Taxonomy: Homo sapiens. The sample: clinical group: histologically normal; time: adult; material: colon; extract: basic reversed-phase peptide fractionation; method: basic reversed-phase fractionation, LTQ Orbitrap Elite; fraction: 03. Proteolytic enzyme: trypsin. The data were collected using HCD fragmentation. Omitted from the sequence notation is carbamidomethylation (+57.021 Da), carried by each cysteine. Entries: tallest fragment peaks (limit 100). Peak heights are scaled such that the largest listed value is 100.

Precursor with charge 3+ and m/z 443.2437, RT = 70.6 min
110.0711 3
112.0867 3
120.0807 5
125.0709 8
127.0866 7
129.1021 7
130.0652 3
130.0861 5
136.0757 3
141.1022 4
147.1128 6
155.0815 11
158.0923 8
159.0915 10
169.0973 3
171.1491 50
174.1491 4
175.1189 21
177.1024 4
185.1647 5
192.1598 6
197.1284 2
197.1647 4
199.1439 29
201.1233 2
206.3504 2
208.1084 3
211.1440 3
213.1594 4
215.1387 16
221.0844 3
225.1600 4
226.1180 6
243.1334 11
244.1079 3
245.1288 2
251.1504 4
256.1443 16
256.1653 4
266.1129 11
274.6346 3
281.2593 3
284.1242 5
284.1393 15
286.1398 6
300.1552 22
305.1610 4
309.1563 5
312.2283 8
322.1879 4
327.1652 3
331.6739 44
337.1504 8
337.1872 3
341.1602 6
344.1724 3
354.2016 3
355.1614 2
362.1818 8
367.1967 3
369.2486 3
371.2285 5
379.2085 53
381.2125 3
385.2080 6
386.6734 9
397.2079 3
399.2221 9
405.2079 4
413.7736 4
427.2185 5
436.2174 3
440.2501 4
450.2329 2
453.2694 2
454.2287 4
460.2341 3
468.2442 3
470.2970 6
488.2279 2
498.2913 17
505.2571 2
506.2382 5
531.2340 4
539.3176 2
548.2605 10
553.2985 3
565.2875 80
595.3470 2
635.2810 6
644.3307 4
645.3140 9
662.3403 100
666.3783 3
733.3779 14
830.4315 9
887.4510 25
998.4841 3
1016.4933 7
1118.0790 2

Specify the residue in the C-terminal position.
It is arginine (R).

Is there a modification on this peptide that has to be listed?
None.

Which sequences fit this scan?
VVLEGPAPWGFR (almost certain, 99%)

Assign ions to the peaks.
112.0867 imm(R-NH3) | 120.0807 imm(F) | 127.0866 internal-GP-CO | 141.1022 internal-PA-CO | 155.0815 internal-GP | 158.0923 y1-NH3 | 159.0915 imm(W) | 169.0973 internal-PA | 171.1491 a2 | 175.1189 y1 | 185.1647 internal-VL-CO | 199.1439 b2 | 213.1594 internal-VL | 215.1387 internal-LE-CO | 226.1180 internal-GPA | 243.1334 internal-LE | 244.1079 internal-WG | 256.1443 internal-PW-CO | 266.1129 internal-EGP-H2O | 274.6346 y4-NH3 2+ | 284.1242 internal-EGP | 284.1393 internal-PW | 300.1552 internal-LEG | 305.1610 y2-NH3 | 312.2283 b3 | 322.1879 y2 | 331.6739 y5 2+ | 341.1602 internal-PWG | 355.1614 internal-EGPA | 362.1818 y3-NH3 | 367.1967 y6 2+ | 379.2085 y3 | 397.2079 internal-LEGP | 399.2221 internal-VLEG | 470.2970 a5 | 488.2279 internal-PWGF | 498.2913 b5 | 548.2605 y4-NH3 | 565.2875 y4 | 595.3470 b6 | 645.3140 y5-NH3 | 662.3403 y5 | 666.3783 b7 | 733.3779 y6 | 830.4315 y7 | 887.4510 y8 | 998.4841 y9-H2O | 1016.4933 y9

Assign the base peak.
m/z: 662.3403 | Ion: y5 | Description: the last 5 residues (PWGFR), charge 1+

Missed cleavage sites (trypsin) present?
None were missed.

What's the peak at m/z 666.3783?
Ion: b7. m/z: 666.3783. Corresponds to the first 7 residues (VVLEGPA), charge 1+.